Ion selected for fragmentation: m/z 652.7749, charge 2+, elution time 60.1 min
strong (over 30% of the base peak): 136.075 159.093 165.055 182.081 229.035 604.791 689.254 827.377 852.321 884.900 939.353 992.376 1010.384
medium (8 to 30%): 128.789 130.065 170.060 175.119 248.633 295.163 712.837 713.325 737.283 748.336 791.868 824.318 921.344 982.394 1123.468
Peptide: SDAYDHYSAIY (near certain, 99%)
Chemical formula: C59H77N13O21 | Theoretical neutral mass: 1303.5357 Da | Matched intensity: 54% | Backbone bonds with an ion: 5 of 10 | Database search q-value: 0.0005 | Source protein: Serine/threonine-protein kinase SIK3 (SIK3, Q9Y2K2) | Location: 369-379 | Organism: Homo sapiens
Fragment assignments: 136.08 is imm Y; 182.08 is y1; 295.16 is y2; 689.25 is b6; 824.32 is a7; 852.32 is b7; 921.34 is b8-18; 939.35 is b8; 982.39 is a9; 992.38 is b9-18; 1010.38 is b9; 1123.47 is b10

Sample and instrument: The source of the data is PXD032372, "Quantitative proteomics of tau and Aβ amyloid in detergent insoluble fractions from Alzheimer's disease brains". Taxonomy: Homo sapiens. Sample conditions: material: frontal cortex; clinical group: Alzheimer's disease. The proteins were cleaved with trypsin. How were the spectra acquired? On Orbitrap Eclipse, using HCD.